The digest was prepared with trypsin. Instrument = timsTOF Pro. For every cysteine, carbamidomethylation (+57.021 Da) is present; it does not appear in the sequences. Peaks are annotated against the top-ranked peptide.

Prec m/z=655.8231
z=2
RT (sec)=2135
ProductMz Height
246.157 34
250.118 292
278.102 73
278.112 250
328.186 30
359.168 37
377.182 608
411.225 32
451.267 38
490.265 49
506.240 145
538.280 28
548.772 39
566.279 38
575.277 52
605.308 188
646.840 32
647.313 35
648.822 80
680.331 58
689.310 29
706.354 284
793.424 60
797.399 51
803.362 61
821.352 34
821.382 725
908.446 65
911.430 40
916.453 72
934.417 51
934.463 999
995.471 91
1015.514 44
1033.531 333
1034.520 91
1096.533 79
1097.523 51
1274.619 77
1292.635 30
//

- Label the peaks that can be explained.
  y2 +AR = 246.157, y4 +EM = 506.240, y5 +V = 605.308, y7 +DT = 821.382, y9 +VI = 1033.531, b2 +NY = 278.112, b3 +V = 377.182, b4 +I = 490.265, b8 = 934.463, y7-H2O = 803.362, y9-H2O = 1015.514, b3-H2O = 359.168, b6-NH3 = 689.310, b8-H2O = 916.453, a2 = 250.118, precursor-NH3²⁺ = 647.313, int. VID = 328.186

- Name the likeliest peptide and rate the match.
  NYVIDTVEMAR - high, 99%

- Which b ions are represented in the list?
  b2, b3, b4 and b8.

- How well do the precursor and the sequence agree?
  Calculated m/z: 655.8241; error: -1.5 ppm.

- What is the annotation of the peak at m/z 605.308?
  The peak at m/z 605.308 is y5: the last 5 residues (VEMAR), charge 1+.